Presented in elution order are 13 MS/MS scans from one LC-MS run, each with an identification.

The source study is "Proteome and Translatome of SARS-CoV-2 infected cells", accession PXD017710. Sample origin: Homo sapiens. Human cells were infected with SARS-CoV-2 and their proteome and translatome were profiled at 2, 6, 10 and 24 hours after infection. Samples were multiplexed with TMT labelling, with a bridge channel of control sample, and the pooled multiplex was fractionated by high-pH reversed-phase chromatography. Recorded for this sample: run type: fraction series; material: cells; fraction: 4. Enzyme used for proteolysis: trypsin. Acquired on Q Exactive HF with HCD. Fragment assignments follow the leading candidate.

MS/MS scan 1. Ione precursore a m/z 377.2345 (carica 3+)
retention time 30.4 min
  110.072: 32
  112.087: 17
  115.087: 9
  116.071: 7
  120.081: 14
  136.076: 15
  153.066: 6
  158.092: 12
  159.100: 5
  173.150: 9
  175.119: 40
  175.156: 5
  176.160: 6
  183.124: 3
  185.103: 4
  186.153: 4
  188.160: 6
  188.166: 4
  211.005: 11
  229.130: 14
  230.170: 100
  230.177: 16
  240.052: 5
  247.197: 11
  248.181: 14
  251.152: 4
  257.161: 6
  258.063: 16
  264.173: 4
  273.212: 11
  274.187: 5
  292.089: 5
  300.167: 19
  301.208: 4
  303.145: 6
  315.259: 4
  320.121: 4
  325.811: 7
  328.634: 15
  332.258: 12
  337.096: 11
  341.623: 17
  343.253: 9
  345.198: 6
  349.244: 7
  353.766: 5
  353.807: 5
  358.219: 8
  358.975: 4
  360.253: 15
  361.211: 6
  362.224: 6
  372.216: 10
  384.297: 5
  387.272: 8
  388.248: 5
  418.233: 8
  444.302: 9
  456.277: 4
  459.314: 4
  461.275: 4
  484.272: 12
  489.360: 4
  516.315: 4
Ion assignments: 175.119 = y1 +R; 274.187 = y2 +V; 387.272 = y3 +L; 516.315 = y4 +E; 345.198 = b1 +(tmt)-D; 251.152 = b2(2+) +R; 372.216 = b4(2+) +LE; 158.092 = y1-17; 257.161 = y2-17; 484.272 = b2-17; 112.087 = imm R-17; 230.170 = cleaved tag
Candidate sequences:
#1 (tmt)-DRLELVR	99%
PTMs: a TMT 6/10/11-plex tag on the N-terminus; From protein: TBC1 domain family member 2A (TBC1D2, Q9BYX2); Location: 357-363

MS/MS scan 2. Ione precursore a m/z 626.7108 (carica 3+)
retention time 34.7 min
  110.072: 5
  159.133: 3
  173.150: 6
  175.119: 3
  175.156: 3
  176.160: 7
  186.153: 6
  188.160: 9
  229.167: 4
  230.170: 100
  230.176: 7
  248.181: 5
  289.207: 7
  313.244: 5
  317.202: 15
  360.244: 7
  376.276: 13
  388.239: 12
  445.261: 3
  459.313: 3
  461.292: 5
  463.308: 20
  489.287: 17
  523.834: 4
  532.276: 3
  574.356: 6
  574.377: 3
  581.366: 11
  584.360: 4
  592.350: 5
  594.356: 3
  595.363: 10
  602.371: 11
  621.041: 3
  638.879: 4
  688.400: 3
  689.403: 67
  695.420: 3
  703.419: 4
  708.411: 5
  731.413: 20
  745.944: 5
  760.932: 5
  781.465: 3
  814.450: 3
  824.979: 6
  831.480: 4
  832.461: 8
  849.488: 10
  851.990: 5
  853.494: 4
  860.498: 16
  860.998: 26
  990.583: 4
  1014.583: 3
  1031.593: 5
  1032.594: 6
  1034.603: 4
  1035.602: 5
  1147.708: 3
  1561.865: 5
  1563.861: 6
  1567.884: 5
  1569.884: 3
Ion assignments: 376.276 = y1 +K(tmt); 463.308 = y2 +S; 592.350 = y3 +E; 689.403 = y4 +P; 523.834 = y5(2+) +K(tmt); 1147.708 = y6 +T; 574.356 = y6(2+); 638.879 = y7(2+) +E; 695.420 = y8(2+) +L; 745.944 = y9(2+) +T; 781.465 = y10(2+) +A; 317.202 = b1 +(tmt)-S; 388.239 = b2 +A; 489.287 = b3 +T; 602.371 = b4 +L; 731.413 = b5 +E; 832.461 = b6 +T; 595.363 = b7(2+) +K(tmt); 708.411 = b9(2+) +PE; 584.360 = b4-18; 814.450 = b6-18; 289.207 = a1; 360.244 = a2; 461.292 = a3; 574.377 = a4; 703.419 = a5; 459.313 = TK(tmt) internal; 230.170 = cleaved tag
Candidate sequences:
#1 (tmt)-SATLETK(tmt)PESK(tmt)	99%
PTMs: a TMT 6/10/11-plex tag on the N-terminus, a TMT 6/10/11-plex tag on K7 and a TMT 6/10/11-plex tag on K11; From protein: Interferon gamma receptor 1 (IFNGR1, P15260); Location: 293-303

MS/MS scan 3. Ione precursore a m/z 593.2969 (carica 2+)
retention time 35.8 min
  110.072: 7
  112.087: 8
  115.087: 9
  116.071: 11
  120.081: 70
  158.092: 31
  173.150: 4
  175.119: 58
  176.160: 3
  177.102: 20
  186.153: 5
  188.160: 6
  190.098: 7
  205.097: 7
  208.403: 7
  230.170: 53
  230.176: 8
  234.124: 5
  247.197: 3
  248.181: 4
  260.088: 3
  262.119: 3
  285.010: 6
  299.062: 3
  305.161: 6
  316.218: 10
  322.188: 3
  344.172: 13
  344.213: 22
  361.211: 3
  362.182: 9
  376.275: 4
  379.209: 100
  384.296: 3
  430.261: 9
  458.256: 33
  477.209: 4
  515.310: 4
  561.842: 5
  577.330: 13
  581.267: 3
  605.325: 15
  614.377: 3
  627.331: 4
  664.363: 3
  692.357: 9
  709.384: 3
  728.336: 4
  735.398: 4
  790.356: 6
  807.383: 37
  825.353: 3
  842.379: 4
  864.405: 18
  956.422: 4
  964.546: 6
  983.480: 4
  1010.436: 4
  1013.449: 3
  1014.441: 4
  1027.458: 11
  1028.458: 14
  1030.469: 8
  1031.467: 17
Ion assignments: 175.119 = y1 +R; 322.188 = y2 +F; 379.209 = y3 +G; 581.267 = y5 +SD; 728.336 = y6 +F; 842.379 = y7 +N; 344.213 = b1 +(tmt)-N; 458.256 = b2 +N; 605.325 = b3 +F; 692.357 = b4 +S; 807.383 = b5 +D; 864.405 = b6 +G; 158.092 = y1-17; 305.161 = y2-17; 362.182 = y3-17; 477.209 = y4-17; 825.353 = y7-17; 790.356 = b5-17; 316.218 = a1; 430.261 = a2; 577.330 = a3; 664.363 = a4; 177.102 = GF-28 internal; 205.097 = GF internal; 234.124 = NF-28 internal; 260.088 = SDG internal; 262.119 = NF internal; 112.087 = imm R-17; 120.081 = imm F; 230.170 = cleaved tag
Candidate sequences:
#1 (tmt)-NNFSDGFR	99%
PTMs: a TMT 6/10/11-plex tag on the N-terminus; From protein: Phosphatidylinositol-3-phosphatase SAC1 (SACM1L, Q9NTJ5); Location: 484-491

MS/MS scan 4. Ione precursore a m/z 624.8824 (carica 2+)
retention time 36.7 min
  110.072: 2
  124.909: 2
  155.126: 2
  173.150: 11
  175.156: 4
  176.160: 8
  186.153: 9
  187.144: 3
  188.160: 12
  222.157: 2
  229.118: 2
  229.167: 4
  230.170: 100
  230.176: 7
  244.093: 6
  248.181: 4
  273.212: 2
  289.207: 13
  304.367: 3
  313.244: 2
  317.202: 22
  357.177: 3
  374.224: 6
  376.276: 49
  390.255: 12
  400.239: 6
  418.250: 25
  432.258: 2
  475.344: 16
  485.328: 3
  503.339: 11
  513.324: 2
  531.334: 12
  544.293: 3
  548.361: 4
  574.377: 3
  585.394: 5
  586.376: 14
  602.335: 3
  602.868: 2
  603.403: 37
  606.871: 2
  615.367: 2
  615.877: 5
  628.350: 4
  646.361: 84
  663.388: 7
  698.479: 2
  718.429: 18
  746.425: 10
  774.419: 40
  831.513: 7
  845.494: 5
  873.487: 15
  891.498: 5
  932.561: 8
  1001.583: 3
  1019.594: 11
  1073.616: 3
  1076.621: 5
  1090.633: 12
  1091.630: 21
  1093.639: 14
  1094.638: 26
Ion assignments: 376.276 = y1 +K(tmt); 475.344 = y2 +V; 603.403 = y3 +Q; 718.429 = y4 +D; 831.513 = y5 +L; 932.561 = y6 +T; 317.202 = b1 +(tmt)-S; 418.250 = b2 +T; 531.334 = b3 +L; 646.361 = b4 +D; 774.419 = b5 +Q; 873.487 = b6 +V; 585.394 = y3-18; 586.376 = y3-17; 400.239 = b2-18; 513.324 = b3-18; 628.350 = b4-18; 289.207 = a1; 390.255 = a2; 503.339 = a3; 746.425 = a5; 845.494 = a6; 615.877 = prec-18(2+); 229.118 = LD internal; 244.093 = DQ internal; 357.177 = LDQ internal; 230.170 = cleaved tag
Candidate sequences:
#1 (tmt)-STLDQVK(tmt)	99%
PTMs: a TMT 6/10/11-plex tag on the N-terminus and a TMT 6/10/11-plex tag on K7; From protein: Zinc finger matrin-type protein 2 (ZMAT2, Q96NC0); Location: 117-123

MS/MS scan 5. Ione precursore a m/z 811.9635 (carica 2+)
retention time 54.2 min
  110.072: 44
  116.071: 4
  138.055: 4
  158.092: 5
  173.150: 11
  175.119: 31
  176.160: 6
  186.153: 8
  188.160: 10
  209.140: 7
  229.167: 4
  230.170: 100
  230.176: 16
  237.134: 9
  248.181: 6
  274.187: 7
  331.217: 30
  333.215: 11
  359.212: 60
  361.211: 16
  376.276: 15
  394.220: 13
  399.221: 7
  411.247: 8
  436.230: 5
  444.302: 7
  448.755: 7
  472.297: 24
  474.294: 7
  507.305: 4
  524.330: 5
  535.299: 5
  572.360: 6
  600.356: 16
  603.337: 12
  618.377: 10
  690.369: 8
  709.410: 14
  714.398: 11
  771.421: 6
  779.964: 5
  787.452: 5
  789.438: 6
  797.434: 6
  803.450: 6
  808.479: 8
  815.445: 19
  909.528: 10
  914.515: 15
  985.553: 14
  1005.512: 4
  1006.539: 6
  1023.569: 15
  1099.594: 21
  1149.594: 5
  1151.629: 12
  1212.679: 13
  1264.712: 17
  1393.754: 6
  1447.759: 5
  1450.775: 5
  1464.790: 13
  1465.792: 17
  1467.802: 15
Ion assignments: 175.119 = y1 +R; 274.187 = y2 +V; 411.247 = y3 +H; 524.330 = y4 +L; 709.410 = y6 +AN; 808.479 = y7 +V; 909.528 = y8 +T; 1023.569 = y9 +N; 1151.629 = y10 +Q; 1264.712 = y11 +L; 359.212 = b1 +(tmt)-E; 472.297 = b2 +L; 600.356 = b3 +Q; 714.398 = b4 +N; 815.445 = b5 +T; 914.515 = b6 +V; 985.553 = b7 +A; 1099.594 = b8 +N; 1212.679 = b9 +L; 158.092 = y1-17; 394.220 = y3-17; 507.305 = y4-17; 1006.539 = y9-17; 797.434 = b5-18; 331.217 = a1; 444.302 = a2; 572.360 = a3; 787.452 = a5; 803.450 = prec-17(2+); 209.140 = HV-28 internal; 237.134 = HV internal; 436.230 = ANLH internal; 110.072 = imm H; 230.170 = cleaved tag
Candidate sequences:
#1 (tmt)-ELQNTVANLHVR	99%
PTMs: a TMT 6/10/11-plex tag on the N-terminus; From protein: Secretory carrier-associated membrane protein 2 (SCAMP2, O15127); Location: 105-116

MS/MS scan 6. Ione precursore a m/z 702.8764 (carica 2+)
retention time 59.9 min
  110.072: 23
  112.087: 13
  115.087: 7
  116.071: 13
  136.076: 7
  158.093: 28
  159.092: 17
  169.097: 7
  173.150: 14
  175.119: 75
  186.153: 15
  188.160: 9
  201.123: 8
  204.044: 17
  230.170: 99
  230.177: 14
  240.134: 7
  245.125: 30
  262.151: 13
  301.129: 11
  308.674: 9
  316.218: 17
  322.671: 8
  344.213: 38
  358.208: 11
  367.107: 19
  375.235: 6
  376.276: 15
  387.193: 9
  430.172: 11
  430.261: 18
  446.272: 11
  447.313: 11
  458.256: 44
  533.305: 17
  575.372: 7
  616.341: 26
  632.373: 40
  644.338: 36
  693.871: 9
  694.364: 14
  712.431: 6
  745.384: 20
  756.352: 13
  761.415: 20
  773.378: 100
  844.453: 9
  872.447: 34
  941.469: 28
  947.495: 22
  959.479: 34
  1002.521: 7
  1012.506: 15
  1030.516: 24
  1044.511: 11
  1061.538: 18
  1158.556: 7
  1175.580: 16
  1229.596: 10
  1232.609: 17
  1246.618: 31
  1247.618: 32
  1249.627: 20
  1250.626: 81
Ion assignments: 175.119 = y1 +R; 262.151 = y2 +S; 375.235 = y3 +L; 446.272 = y4 +A; 533.305 = y5 +S; 632.373 = y6 +V; 761.415 = y7 +E; 947.495 = y8 +W; 1061.538 = y9 +N; 344.213 = b1 +(tmt)-N; 458.256 = b2 +N; 644.338 = b3 +W; 773.378 = b4 +E; 872.447 = b5 +V; 959.479 = b6 +S; 1030.516 = b7 +A; 158.093 = y1-17; 245.125 = y2-17; 358.208 = y3-17; 1044.511 = y9-17; 756.352 = b4-17; 941.469 = b6-18; 1012.506 = b7-18; 316.218 = a1; 430.261 = a2; 616.341 = a3; 745.384 = a4; 844.453 = a5; 1002.521 = a7; 693.871 = prec-18(2+); 694.364 = prec-17(2+); 201.123 = LS internal; 301.129 = NW internal; 430.172 = NWE internal; 112.087 = imm R-17; 159.092 = imm W; 230.170 = cleaved tag
Candidate sequences:
#1 (tmt)-NNWEVSALSR	99%
PTMs: a TMT 6/10/11-plex tag on the N-terminus; From protein: DNA-dependent protein kinase catalytic subunit (PRKDC, P78527); Location: 811-820

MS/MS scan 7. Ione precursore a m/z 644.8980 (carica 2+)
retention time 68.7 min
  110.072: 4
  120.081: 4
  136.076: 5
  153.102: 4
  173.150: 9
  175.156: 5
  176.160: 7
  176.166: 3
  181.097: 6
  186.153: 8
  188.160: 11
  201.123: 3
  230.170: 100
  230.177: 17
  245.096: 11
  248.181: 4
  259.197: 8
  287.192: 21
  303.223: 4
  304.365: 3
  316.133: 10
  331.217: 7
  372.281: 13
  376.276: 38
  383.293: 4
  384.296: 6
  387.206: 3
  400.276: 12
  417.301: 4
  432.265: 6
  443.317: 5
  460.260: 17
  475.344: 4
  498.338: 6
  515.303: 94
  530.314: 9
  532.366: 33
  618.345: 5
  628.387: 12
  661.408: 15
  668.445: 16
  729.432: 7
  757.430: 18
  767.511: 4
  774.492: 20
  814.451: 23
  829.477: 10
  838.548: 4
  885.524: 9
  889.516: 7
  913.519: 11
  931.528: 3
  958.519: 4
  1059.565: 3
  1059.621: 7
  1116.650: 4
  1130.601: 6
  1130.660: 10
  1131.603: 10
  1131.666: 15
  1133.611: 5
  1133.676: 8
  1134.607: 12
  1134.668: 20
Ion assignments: 376.276 = y1 +K(tmt); 475.344 = y2 +V; 532.366 = y3 +G; 661.408 = y4 +E; 774.492 = y5 +I; 889.516 = y6 +D; 287.192 = b1 +(tmt)-G; 400.276 = b2 +L; 515.303 = b3 +D; 628.387 = b4 +I; 757.430 = b5 +E; 814.451 = b6 +G; 913.519 = b7 +V; 259.197 = a1; 372.281 = a2; 729.432 = a5; 885.524 = a7; 230.170 = cleaved tag
Candidate sequences:
#1 (tmt)-GLDIEGVK(tmt)	99%
PTMs: a TMT 6/10/11-plex tag on the N-terminus and a TMT 6/10/11-plex tag on K8; From protein: Probable ATP-dependent RNA helicase DDX27 (DDX27, Q96GQ7); Location: 495-502

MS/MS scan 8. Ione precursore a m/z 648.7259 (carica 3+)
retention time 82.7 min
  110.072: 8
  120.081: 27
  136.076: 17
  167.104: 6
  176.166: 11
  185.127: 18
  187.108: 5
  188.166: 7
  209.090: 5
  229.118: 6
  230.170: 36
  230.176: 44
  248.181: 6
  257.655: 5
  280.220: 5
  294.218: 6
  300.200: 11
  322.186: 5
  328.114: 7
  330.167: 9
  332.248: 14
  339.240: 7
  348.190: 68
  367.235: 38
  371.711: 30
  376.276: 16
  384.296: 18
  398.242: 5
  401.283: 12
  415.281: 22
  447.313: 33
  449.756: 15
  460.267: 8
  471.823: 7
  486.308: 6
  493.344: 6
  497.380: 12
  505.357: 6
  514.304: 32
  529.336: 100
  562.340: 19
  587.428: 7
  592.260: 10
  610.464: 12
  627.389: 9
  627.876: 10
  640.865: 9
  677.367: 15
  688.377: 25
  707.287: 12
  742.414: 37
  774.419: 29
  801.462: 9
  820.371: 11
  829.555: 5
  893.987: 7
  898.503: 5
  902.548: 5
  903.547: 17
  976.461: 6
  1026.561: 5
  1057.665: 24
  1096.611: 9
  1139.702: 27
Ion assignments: 376.276 = y1 +K(tmt); 447.313 = y2 +A; 562.340 = y3 +D; 677.367 = y4 +D; 774.419 = y5 +P; 587.428 = b1 +(tmt)-K(tmt); 294.218 = b1(2+); 829.555 = b3 +LE; 415.281 = b3(2+); 471.823 = b4(2+) +L; 1057.665 = b5 +D; 529.336 = b5(2+); 328.114 = PDD internal; 230.170 = cleaved tag
Candidate sequences:
#1 (tmt)-K(tmt)LELDIPDDAK(tmt)	99%
PTMs: a TMT 6/10/11-plex tag on the N-terminus, a TMT 6/10/11-plex tag on K1 and a TMT 6/10/11-plex tag on K11; From protein: Disks large-associated protein 5 (DLGAP5, Q15398); Location: 454-464

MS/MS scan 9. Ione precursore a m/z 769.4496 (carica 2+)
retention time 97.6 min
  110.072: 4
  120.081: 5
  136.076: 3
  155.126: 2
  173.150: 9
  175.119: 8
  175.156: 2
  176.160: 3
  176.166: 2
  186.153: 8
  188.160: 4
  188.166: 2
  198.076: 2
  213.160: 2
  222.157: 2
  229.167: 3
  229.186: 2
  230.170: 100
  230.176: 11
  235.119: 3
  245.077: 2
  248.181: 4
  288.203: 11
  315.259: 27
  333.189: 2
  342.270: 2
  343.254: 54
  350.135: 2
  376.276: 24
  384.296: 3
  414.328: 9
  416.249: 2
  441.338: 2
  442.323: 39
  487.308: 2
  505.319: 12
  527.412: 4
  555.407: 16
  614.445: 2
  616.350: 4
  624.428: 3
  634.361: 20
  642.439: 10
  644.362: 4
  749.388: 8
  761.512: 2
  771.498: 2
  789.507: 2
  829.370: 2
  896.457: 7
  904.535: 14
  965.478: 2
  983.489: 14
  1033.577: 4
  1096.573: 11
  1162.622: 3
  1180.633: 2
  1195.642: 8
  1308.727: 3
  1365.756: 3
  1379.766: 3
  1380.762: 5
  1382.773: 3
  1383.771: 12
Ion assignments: 376.276 = y1 +K(tmt); 505.319 = y2 +E; 634.361 = y3 +E; 749.388 = y4 +D; 896.457 = y5 +F; 983.489 = y6 +S; 1096.573 = y7 +L; 1195.642 = y8 +V; 343.254 = b1 +(tmt)-L; 442.323 = b2 +V; 555.407 = b3 +L; 642.439 = b4 +S; 789.507 = b5 +F; 904.535 = b6 +D; 1033.577 = b7 +E; 1162.622 = b8 +E; 487.308 = y2-18; 616.350 = y3-18; 965.478 = y6-18; 624.428 = b4-18; 771.498 = b5-18; 315.259 = a1; 414.328 = a2; 527.412 = a3; 614.445 = a4; 761.512 = a5; 213.160 = VL internal; 245.077 = DE internal; 350.135 = SFD internal; 120.081 = imm F; 230.170 = cleaved tag
Candidate sequences:
#1 (tmt)-LVLSFDEEK(tmt)	99%
PTMs: a TMT 6/10/11-plex tag on the N-terminus and a TMT 6/10/11-plex tag on K9; From protein: Nucleolar protein 12 (NOL12, Q9UGY1); Location: 18-26

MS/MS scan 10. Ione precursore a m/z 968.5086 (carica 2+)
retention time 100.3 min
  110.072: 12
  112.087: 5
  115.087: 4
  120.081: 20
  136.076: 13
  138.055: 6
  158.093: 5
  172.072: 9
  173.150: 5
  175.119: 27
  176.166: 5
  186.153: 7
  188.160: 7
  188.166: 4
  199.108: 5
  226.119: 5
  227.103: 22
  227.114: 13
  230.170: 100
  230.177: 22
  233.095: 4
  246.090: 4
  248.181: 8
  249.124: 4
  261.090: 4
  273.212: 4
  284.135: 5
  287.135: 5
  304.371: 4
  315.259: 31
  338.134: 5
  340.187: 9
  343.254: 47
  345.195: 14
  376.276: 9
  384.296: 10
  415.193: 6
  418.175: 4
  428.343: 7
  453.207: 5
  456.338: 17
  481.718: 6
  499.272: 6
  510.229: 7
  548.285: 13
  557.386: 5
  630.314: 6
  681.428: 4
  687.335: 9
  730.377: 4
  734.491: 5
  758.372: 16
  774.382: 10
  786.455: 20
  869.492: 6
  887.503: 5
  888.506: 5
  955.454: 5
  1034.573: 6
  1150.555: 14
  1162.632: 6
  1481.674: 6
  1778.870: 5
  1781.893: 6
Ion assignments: 175.119 = y1 +R; 548.285 = y4 +IME; 774.382 = y6 +PE; 1150.555 = y9 +TFQ; 343.254 = b1 +(tmt)-L; 456.338 = b2 +I; 557.386 = b3 +T; 786.455 = b5 +ND; 887.503 = b6 +T; 1034.573 = b7 +F; 1162.632 = b8 +Q; 158.093 = y1-17; 287.135 = y2-17; 418.175 = y3-17; 869.492 = b6-18; 315.259 = a1; 428.343 = a2; 340.187 = PEI internal; 112.087 = imm R-17; 120.081 = imm F; 230.170 = cleaved tag; 888.506 = b6 iso1
Candidate sequences:
#1 (tmt)-LITNDTFQPEIMER	99%
PTMs: a TMT 6/10/11-plex tag on the N-terminus; From protein: Erbin (ERBIN, Q96RT1); Location: 770-783

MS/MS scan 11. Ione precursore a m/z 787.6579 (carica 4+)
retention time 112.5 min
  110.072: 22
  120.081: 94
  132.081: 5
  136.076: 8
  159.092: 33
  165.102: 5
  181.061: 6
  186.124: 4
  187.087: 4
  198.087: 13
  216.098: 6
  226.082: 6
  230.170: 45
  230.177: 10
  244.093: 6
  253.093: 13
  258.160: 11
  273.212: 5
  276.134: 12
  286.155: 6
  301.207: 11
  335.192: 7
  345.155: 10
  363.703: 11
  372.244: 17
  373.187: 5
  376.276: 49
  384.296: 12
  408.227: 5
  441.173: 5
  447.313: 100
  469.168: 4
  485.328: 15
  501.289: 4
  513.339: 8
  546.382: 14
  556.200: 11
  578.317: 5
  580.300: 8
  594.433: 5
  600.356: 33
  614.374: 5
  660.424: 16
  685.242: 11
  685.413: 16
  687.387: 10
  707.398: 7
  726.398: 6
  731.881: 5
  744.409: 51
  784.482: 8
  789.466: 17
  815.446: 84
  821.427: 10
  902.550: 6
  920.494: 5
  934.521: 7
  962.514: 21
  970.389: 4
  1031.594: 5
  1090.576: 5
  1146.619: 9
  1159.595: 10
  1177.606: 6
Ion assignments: 376.276 = y1 +K(tmt); 447.313 = y2 +A; 546.382 = y3 +V; 660.424 = y4 +N; 789.466 = y5 +E; 902.550 = y6 +I; 1031.594 = y7 +E; 1146.619 = y8 +D; 301.207 = b1 +(tmt)-A; 372.244 = b2 +A; 485.328 = b3 +L; 600.356 = b4 +D; 687.387 = b5 +S; 744.409 = b6 +G; 815.446 = b7 +A; 962.514 = b8 +F; 1090.576 = b9 +Q; 1177.606 = b10 +S; 726.398 = b6-18; 1159.595 = b10-18; 273.212 = a1; 934.521 = a8; 198.087 = QS-18 internal; 216.098 = QS internal; 226.082 = EN-18 internal; 244.093 = EN internal; 253.093 = DH internal; 258.160 = VW-28 internal; 276.134 = FQ internal; 286.155 = VW internal; 373.187 = SVW internal; 441.173 = STDH internal; 469.168 = TDHD internal; 110.072 = imm H; 120.081 = imm F; 159.092 = imm W; 230.170 = cleaved tag
Candidate sequences:
#1 (tmt)-AALDSGAFQSVWVSTDHDEIENVAK(tmt)	99%
PTMs: a TMT 6/10/11-plex tag on the N-terminus and a TMT 6/10/11-plex tag on K25; From protein: N-acylneuraminate cytidylyltransferase (CMAS, Q8NFW8); Location: 78-102

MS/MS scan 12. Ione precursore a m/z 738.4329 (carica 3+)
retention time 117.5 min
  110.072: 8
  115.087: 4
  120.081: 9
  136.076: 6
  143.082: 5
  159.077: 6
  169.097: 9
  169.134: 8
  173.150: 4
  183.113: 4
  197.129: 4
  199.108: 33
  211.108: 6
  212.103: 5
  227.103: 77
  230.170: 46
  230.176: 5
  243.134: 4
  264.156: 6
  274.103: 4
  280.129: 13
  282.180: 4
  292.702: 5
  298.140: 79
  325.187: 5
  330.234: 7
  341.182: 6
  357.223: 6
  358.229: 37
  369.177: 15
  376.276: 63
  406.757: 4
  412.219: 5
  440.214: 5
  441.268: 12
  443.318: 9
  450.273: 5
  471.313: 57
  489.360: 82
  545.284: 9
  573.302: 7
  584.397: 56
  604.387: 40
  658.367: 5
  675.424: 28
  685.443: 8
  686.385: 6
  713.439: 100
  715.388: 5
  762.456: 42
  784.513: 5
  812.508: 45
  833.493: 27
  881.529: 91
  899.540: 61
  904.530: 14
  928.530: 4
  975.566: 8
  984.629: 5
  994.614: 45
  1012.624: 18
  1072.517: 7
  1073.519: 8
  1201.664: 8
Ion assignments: 376.276 = y1 +K(tmt); 489.360 = y2 +L; 604.387 = y3 +D; 675.424 = y4 +A; 762.456 = y5 +S; 833.493 = y6 +A; 904.530 = y7 +A; 975.566 = y8 +A; 1201.664 = y10 +PE; 928.530 = y16(2+); 358.229 = b1 +(tmt)-Q; 471.313 = b2 +I; 584.397 = b3 +I; 713.439 = b4 +E; 812.508 = b5 +V; 899.540 = b6 +S; 1012.624 = b7 +L; 881.529 = b6-18; 994.614 = b7-18; 330.234 = a1; 443.318 = a2; 685.443 = a4; 784.513 = a5; 984.629 = a7; 115.087 = AA-28 internal; 143.082 = AA internal; 159.077 = AS internal; 199.108 = PE-28 internal; 227.103 = PE internal; 243.134 = IE internal; 274.103 = SAD internal; 280.129 = PEA-18 internal; 298.140 = PEA internal; 369.177 = PEAA internal; 440.214 = PEAAA internal; 230.170 = cleaved tag
Candidate sequences:
#1 (tmt)-QIIEVSLPEAAASADLK(tmt)	99%
PTMs: a TMT 6/10/11-plex tag on the N-terminus and a TMT 6/10/11-plex tag on K17; From protein: TRPM8 channel-associated factor 1 (TCAF1, Q9Y4C2); Location: 555-571

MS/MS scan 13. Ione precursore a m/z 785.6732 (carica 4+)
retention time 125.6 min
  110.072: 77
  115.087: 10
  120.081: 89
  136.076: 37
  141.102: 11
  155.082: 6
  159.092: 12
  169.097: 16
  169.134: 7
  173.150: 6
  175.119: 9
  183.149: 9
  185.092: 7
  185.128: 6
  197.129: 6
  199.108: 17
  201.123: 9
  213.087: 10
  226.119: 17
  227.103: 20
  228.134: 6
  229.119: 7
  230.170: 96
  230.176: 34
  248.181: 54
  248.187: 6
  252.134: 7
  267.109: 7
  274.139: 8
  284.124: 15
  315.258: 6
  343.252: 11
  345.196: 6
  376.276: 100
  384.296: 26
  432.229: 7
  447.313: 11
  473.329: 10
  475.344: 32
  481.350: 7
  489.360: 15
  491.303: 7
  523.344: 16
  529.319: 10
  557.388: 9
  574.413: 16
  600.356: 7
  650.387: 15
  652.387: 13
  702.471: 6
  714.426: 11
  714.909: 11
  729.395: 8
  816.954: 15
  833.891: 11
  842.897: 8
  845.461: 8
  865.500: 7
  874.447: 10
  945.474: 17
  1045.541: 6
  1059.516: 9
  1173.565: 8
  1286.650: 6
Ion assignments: 376.276 = y1 +K(tmt); 475.344 = y2 +V; 574.413 = y3 +V; 702.471 = y4 +Q; 529.319 = b3 +(tmt)-EGL; 600.356 = b4 +A; 729.395 = b5 +E; 945.474 = b7 +SE; 1173.565 = b9 +PM; 1286.650 = b10 +I; 842.897 = b13(2+) +C(cam)HT; 557.388 = y3-17; 833.891 = b13-18(2+); 284.124 = PEG internal; 110.072 = imm H; 120.081 = imm F; 230.170 = cleaved tag
Candidate sequences:
#1 (tmt)-EGLAESEPMIC(cam)HTLPLPEGFQVVK(tmt)	90%
PTMs: a TMT 6/10/11-plex tag on the N-terminus, carbamidomethylation on C11 and a TMT 6/10/11-plex tag on K24; From protein: Transcriptional repressor CTCF (CTCF, P49711); Location: 145-168